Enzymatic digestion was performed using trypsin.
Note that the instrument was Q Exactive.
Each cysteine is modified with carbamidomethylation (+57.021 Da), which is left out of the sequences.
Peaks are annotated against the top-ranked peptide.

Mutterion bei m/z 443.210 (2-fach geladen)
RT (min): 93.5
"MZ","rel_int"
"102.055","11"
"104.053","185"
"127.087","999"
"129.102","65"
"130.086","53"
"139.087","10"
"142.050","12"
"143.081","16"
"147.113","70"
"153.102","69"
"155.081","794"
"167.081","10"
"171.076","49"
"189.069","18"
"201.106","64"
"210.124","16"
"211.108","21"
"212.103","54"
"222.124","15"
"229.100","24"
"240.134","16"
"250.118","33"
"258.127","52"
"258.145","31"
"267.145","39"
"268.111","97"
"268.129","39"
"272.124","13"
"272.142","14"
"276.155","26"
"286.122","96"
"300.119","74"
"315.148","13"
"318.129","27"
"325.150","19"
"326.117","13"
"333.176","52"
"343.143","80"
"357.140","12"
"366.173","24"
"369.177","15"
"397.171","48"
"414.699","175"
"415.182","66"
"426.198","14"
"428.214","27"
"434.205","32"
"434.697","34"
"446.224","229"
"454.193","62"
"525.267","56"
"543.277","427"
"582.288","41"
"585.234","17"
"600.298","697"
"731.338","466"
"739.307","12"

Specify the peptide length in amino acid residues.
It contains 9 residues.

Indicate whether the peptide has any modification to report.
Yes, namely oxidation on P6.

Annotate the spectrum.
147.11 = y1 +K, 276.16 = y2 +E, 333.18 = y3 +G, 446.22 = y4 +P[+15.9949], 543.28 = y5 +P, 272.14 = y5^2, 600.30 = y6 +G, 731.34 = y7 +M, 366.17 = y7^2, 414.70 = y8^2 +P, 155.08 = b2 +GP, 286.12 = b3 +M, 343.14 = b4 +G, 739.31 = b8, 129.10 = y1-H2O, 130.09 = y1-NH3, 258.15 = y2-H2O, 428.21 = y4-H2O, 525.27 = y5-H2O, 582.29 = y6-H2O, 268.11 = b3-H2O, 127.09 = a2, 258.13 = a3, 315.15 = a4, 434.21 = parent-H2O^2, 434.70 = parent-NH3^2, 143.08 = internal-P[+15.9949]G-CO, 171.08 = internal-P[+15.9949]G, 189.07 = internal-MG, 201.11 = internal-PM-CO, 211.11 = internal-PP[+15.9949], 229.10 = internal-PM, 268.13 = internal-GPP[+15.9949], 300.12 = internal-P[+15.9949]GE, 325.15 = internal-GPP[+15.9949]G, 397.17 = internal-PP[+15.9949]GE, 102.06 = immonium E, 104.05 = immonium M

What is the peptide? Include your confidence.
GPMGPP[+15.9949]GEK, secure

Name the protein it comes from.
Bm9941 (Bm9941, A0A1I9G2C4), residues 142 to 150.

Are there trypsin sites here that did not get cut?
Zero.